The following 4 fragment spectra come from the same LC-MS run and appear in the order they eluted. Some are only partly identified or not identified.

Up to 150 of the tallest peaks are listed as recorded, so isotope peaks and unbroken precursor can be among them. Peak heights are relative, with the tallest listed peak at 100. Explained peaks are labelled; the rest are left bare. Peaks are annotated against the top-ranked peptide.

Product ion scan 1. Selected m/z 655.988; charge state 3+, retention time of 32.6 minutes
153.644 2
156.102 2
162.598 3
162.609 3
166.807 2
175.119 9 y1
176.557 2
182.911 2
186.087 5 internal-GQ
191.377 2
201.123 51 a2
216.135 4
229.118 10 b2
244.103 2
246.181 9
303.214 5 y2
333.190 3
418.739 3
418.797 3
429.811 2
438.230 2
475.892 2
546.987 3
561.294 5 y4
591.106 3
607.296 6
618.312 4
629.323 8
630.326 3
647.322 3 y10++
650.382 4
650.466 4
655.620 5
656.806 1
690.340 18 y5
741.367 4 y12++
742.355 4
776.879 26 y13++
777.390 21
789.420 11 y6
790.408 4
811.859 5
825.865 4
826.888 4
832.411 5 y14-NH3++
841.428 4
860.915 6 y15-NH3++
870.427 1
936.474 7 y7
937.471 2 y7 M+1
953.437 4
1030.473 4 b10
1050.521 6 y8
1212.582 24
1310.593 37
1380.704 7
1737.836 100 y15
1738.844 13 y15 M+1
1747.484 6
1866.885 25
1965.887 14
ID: DIGQATSDKNFVEEEKR 0.99
Modifications: none; Intensity explained: 53%; Protein: UPF0690 protein C1orf52 homolog (c48h1orf52, A0A6P6M8W0); Residues: 190-206

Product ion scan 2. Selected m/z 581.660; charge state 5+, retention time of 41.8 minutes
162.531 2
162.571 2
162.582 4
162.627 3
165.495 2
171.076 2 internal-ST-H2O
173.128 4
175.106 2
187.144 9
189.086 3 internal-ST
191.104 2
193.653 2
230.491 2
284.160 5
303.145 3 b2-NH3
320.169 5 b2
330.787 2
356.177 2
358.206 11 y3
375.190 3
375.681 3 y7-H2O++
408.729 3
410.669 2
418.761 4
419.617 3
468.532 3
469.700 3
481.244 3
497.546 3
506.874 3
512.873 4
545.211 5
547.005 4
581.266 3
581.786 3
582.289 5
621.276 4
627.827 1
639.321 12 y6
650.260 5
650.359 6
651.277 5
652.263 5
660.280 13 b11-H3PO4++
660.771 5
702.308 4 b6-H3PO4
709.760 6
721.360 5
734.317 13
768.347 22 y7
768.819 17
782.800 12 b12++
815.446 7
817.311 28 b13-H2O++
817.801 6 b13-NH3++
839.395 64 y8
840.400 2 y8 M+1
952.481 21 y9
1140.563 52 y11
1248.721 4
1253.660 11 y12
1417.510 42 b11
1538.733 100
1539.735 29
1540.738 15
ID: YRPS(ph)SEHHNDNFSLSTIAEGSHPNK 0.50 or YRPSS(ph)EHHNDNFSLSTIAEGSHPNK 0.40
Localization is not certain.
Protein: Chondroitin sulfate proteoglycan 5-like isoform X5 (LOC113115884, A0A6P6R360); Residues: 424-448

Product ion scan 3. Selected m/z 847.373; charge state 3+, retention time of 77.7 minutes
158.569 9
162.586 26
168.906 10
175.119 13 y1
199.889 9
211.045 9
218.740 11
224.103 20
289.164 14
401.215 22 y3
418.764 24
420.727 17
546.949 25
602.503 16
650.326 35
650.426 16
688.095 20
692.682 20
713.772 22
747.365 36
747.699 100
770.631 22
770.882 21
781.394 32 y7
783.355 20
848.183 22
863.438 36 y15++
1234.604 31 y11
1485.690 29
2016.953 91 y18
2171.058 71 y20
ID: S(ph)DSPGGSFTFDKPQDLGVSHPER 0.40 or SDS(ph)PGGSFTFDKPQDLGVSHPER 0.40 or SDSPGGS(ph)FTFDKPQDLGVSHPER 0.05
Localization is not certain.

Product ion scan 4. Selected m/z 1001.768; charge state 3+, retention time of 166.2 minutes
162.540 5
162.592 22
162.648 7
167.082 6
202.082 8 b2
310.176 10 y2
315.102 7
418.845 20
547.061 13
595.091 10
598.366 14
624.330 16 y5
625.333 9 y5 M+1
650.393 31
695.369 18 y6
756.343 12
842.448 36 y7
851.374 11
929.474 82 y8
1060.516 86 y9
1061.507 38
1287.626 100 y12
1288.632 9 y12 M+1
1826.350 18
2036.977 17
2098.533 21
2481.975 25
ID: NSS(ph)PNSTISNNSNDGFGGLMSFASNLYK 0.50 or NSSPNS(ph)TISNNSNDGFGGLMSFASNLYK 0.10 or NSSPNSTIS(ph)NNSNDGFGGLMSFASNLYK 0.10 or NSSPNSTISNNS(ph)NDGFGGLMSFASNLYK 0.10
Localization is not certain.

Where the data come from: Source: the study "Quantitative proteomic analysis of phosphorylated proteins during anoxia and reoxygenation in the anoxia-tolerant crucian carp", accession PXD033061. The sample comes from Carassius carassius. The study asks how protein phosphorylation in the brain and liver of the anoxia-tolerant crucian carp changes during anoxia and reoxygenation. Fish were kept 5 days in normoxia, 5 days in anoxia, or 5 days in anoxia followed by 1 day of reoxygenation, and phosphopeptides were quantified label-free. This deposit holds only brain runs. The digestion used trypsin. Instrument: Q Exactive.